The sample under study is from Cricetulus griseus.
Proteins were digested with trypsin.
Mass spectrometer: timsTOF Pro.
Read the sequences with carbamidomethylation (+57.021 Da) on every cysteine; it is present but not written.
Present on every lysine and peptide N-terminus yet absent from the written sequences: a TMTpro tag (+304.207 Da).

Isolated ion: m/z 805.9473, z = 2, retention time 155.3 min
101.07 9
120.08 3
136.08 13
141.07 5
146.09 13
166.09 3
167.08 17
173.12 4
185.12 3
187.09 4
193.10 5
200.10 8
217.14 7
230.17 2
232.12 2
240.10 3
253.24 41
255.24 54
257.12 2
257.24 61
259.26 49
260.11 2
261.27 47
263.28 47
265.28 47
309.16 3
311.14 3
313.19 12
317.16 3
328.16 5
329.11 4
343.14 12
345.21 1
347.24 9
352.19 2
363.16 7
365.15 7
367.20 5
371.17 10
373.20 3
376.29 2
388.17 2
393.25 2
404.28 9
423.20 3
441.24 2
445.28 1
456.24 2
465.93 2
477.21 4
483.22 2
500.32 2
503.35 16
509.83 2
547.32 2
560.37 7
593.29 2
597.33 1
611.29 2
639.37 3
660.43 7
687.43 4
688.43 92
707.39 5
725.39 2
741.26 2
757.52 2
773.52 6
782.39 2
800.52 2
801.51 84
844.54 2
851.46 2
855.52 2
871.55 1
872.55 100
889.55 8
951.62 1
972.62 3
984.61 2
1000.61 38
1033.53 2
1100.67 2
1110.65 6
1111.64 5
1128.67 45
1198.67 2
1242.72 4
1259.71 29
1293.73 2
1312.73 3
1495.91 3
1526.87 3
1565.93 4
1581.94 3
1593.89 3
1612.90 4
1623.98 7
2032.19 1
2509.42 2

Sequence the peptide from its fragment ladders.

The precursor is at m/z 805.9473, its charge is 2+, and its neutral mass is 1609.880 Da.

b series, N-terminal residue first, counted from a proton (1.007):
b1 404.28: +403.27 = V with the terminal +304.21
b2 503.35: +99.07 = V
b3 560.37: +57.02 = G
b4 688.43: +128.06 = Q
b5 801.51: +113.08 = L/I
b6 872.55: +71.04 = A
b7 1000.61: +128.06 = Q
b8 1128.67: +128.06 = Q
b9 1259.71: +131.04 = M
Gap from the last b ion to MH+ - H2O: 333.17 = maybe F + W; order not shown

Partial sequence: VVGQLAQQM(333.17 Da). L stands for leucine or isoleucine, which have the same mass.

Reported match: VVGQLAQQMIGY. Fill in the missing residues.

- IGY: calculated 333.169, observed 333.17
Total: 1609.882 Da calculated, 1609.880 Da from the precursor.

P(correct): 99%
Peaks accounted for:
b6	872.55
b4	688.43
b5	801.51
b8	1128.67
b7	1000.61
b9	1259.71
b2	503.35
imm Y	136.08
imm Q	101.07
b1	404.28
internal-AQ	200.10
a4	660.43
b3	560.37
a5	773.52
b8-18	1110.65
internal-AQQ	328.16
b8-17	1111.64
a1	376.29
internal-QQM	388.17
internal-QQ	257.12
y3	352.19
b6-17	855.52
y5	611.29
a8	1100.67